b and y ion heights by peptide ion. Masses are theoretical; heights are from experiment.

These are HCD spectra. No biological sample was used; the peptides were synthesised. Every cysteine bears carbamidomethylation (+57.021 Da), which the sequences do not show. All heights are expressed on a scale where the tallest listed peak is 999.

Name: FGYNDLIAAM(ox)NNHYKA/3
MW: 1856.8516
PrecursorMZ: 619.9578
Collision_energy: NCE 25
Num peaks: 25
205.097 483 b2
218.150 145 y2
368.160 145 b3
381.213 129 y3
447.200 64 y7²⁺
482.203 64 b4
482.719 177 y8²⁺
518.237 548 y9²⁺
574.779 580 y10²⁺
597.230 129 b5
631.322 370 y11²⁺
632.315 97 y5
688.835 419 y12²⁺
710.314 129 b6
745.856 709 y13²⁺
746.358 564 y6
820.862 16 b14²⁺
823.398 64 b7
827.388 660 y14²⁺
855.899 999 y15²⁺
893.393 97 y7
894.436 64 b8
964.431 177 y8
1035.468 354 y9
1148.552 97 y10

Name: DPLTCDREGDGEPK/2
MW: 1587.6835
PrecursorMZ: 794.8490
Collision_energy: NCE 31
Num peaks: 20
147.113 30 y1
213.087 30 b2
244.166 480 y2
326.171 30 b3
427.219 20 b4
430.230 130 y4
602.278 10 y6
632.267 30 y11²⁺
673.270 20 b12²⁺
688.809 60 y12²⁺
702.276 10 b6
737.336 999 y13²⁺
887.422 40 y8
1044.442 60 b9
1159.468 110 b10
1162.479 40 y10
1216.490 10 b11
1263.527 60 y11
1345.532 230 b12
1376.611 10 y12

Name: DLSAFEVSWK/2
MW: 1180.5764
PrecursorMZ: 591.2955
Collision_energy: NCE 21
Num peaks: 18
147.113 30 y1
229.118 519 b2
316.150 170 b3
333.192 40 y2
387.187 60 b4
398.205 30 y6²⁺
420.224 130 y3
477.240 120 y8²⁺
519.293 70 y4
533.782 20 y9²⁺
534.256 50 b5
648.335 150 y5
663.298 30 b6
762.367 40 b7
795.404 440 y6
849.399 20 b8
866.441 300 y7
953.473 999 y8

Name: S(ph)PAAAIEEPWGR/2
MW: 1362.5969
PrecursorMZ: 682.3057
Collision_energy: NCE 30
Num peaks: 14
175.119 30 y1
232.140 20 y2
265.058 130 b2
336.096 330 b3
407.133 130 b4
478.170 60 b5
515.273 290 y4
598.807 60 y11²⁺
644.315 190 y5
773.358 440 y6
886.442 450 y7
957.479 639 y8
1028.516 999 y9
1099.553 100 y10

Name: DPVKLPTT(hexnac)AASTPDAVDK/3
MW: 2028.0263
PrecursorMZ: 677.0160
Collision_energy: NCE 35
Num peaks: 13
147.113 330 y1
213.087 500 b2
262.140 360 y2
312.155 879 b3
361.208 110 y3
432.245 140 y4
440.250 400 b4
553.334 999 b5
644.325 839 y6
745.373 150 y7
795.399 90 y14²⁺
832.405 380 y8
903.442 320 y9